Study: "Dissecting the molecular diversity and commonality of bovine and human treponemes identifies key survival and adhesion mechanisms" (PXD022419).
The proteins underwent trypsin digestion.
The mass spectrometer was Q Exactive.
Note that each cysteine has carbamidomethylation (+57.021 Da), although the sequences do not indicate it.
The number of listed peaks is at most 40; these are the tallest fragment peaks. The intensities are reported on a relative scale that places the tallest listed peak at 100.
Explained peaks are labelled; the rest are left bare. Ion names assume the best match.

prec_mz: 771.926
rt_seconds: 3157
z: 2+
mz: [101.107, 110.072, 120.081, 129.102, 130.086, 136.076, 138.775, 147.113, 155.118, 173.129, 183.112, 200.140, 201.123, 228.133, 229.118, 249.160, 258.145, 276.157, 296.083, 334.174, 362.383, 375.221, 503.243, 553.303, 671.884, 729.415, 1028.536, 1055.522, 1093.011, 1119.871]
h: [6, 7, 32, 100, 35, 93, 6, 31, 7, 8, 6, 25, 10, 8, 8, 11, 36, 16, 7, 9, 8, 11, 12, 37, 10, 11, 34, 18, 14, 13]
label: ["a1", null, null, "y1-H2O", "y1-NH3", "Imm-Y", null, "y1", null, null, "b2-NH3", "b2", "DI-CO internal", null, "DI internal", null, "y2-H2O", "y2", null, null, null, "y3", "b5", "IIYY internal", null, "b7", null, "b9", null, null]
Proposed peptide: KASTDIIYYLVEK 99%
Modified residues: none
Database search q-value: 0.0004
From protein: Ankyrin repeat-containing protein (TPE_0240, S6A2J8)
Precursor neutral mass: 1541.837 Da